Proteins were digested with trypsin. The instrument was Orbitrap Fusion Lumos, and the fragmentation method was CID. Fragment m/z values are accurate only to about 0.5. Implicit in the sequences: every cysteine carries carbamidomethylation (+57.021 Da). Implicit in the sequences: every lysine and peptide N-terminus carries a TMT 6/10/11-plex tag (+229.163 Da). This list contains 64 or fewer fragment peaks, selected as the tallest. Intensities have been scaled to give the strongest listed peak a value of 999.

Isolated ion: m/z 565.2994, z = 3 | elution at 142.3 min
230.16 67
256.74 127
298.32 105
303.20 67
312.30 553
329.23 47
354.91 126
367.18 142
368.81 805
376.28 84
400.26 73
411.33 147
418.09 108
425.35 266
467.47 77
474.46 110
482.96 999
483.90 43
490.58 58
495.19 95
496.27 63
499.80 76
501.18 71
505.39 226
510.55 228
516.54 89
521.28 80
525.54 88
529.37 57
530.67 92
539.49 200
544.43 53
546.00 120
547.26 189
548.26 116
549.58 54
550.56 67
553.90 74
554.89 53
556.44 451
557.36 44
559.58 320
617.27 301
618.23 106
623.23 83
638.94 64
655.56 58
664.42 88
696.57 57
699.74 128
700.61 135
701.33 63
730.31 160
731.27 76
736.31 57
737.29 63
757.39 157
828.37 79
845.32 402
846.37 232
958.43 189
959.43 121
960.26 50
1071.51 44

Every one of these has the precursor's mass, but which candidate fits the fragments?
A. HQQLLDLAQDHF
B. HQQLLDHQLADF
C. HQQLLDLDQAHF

Answer: A (HQQLLDLAQDHF).

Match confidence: 0.99
Ions assigned:
303.20  y2
312.30  b3^2
367.18  b1
368.81  b4^2
418.09  y3
425.35  b5^2
482.96  b6^2
495.19  b2
510.55  b11^3
539.49  b7^2
559.58  prec-H2O^3
617.27  y5
618.23  y5 13C
623.23  b3
638.94  b9^2
664.42  y11^2
696.57  b10^2
730.31  y6
731.27  y6 13C
736.31  b4
845.32  y7
846.37  y7 13C
958.43  y8
959.43  y8 13C
1071.51  y9